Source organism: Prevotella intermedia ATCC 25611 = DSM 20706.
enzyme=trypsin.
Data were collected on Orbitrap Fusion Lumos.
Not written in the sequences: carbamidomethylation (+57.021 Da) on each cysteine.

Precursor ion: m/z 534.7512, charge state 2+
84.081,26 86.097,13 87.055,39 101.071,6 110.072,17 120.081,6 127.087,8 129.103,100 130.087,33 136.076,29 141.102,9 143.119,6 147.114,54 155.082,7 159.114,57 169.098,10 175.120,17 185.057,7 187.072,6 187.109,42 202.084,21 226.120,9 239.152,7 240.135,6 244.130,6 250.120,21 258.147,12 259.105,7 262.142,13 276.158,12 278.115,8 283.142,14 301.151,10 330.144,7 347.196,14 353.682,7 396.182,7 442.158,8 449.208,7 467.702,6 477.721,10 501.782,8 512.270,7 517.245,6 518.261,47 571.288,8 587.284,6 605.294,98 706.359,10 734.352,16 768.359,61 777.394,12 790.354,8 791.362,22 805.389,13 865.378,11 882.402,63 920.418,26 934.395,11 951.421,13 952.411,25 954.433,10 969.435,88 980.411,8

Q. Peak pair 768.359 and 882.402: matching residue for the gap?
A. For a gap of 114.043, the match is asparagine (N), with residue mass 114.043.

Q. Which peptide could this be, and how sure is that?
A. VSNYSGNAEK - 99%

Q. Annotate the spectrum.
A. 84.08 -> imm. K-NH3; 87.06 -> imm. N; 129.10 -> y1-H2O; 130.09 -> y1-NH3; 136.08 -> imm. Y; 147.11 -> y1; 159.11 -> a2; 169.10 -> b2-H2O; 187.11 -> b2; 202.08 -> int(SN); 250.12 -> int(NY-CO); 258.15 -> y2-H2O; 259.11 -> int(SGN); 276.16 -> y2; 278.12 -> int(NY); 283.14 -> b3-H2O; 301.15 -> b3; 330.14 -> int(SGNA); 347.20 -> y3; 518.26 -> y5; 587.28 -> y6-H2O; 605.29 -> y6; 768.36 -> y7; 865.38 -> y8-NH3; 882.40 -> y8; 951.42 -> y9-H2O; 952.41 -> y9-NH3; 969.44 -> y9
Likely interfering peptide: VREEGYADK, charge 2, m/z 533.76; its peaks: 262.14 -> y2; 571.29 -> b5; 734.35 -> b6; 805.39 -> b7; 920.42 -> b8